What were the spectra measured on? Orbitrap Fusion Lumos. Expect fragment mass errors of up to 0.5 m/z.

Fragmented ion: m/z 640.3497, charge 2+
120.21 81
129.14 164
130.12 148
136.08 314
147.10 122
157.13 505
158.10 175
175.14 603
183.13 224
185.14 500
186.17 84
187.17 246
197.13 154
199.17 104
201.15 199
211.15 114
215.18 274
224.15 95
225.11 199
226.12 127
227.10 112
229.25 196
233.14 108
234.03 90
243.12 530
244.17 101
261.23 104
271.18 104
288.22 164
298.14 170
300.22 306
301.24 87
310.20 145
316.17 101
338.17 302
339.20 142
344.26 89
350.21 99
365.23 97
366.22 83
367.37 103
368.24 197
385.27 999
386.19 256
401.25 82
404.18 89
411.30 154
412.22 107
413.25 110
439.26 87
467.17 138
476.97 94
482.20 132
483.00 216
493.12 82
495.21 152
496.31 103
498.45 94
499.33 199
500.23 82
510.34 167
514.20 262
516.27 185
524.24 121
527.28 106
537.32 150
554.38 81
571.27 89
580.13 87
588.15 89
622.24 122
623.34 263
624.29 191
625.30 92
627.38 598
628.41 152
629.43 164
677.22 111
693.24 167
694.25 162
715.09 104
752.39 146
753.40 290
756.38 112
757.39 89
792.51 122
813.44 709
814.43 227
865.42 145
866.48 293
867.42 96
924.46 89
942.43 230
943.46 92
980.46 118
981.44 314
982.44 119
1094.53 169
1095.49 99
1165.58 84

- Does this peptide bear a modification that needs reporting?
  Yes, record ammonia loss on the N-terminus.

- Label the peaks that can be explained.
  {"385.27": "y3", "813.44": "y7", "175.14": "y1", "627.38": "y5", "157.13": "y1-H2O", "338.17": "b3", "514.20": "y4", "386.19": "y3 M+1", "942.43": "y8", "814.43": "y7 M+1", "225.11": "b2", "368.24": "y3-NH3", "288.22": "y2", "197.13": "a2", "628.41": "y5 M+1", "310.20": "a3", "467.17": "b4", "524.24": "b5", "756.38": "y6", "271.18": "y2-NH3", "943.46": "y8 M+1", "924.46": "y8-H2O", "439.26": "a4"}

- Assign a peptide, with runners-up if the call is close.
  #1 (-nh3)-QLLEGELEPLR	secure, 99%